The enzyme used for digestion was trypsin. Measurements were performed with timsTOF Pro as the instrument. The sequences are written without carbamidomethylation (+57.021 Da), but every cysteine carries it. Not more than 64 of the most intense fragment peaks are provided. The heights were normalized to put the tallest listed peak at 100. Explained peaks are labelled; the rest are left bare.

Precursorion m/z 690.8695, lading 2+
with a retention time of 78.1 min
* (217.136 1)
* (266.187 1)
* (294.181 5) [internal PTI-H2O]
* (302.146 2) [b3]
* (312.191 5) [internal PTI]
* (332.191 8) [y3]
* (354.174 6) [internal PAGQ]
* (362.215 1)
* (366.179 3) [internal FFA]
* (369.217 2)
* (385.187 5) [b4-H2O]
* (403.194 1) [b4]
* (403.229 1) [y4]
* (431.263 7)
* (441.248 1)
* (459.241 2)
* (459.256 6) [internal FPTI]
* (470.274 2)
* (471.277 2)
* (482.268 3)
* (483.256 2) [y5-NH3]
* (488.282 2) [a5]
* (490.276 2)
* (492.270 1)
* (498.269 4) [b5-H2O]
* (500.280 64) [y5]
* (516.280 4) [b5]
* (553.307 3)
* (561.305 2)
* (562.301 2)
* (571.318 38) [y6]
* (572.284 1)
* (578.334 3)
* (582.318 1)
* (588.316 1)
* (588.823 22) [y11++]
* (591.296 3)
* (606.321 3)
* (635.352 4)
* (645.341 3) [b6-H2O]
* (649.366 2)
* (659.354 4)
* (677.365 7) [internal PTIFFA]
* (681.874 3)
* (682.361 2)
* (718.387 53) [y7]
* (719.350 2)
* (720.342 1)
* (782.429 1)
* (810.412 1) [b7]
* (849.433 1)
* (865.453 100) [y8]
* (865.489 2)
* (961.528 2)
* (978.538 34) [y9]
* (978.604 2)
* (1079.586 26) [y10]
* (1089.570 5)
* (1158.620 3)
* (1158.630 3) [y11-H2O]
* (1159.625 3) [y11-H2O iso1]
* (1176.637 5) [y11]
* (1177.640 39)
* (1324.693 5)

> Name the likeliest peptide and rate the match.
1. GFPTIFFAPAGQK (0.99)

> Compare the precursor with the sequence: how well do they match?
Taking 690.8692 as the calculated m/z, the error equals +0.5 ppm.

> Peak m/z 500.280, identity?
m/z 500.280 is y5: the last 5 residues (PAGQK), charge 1+.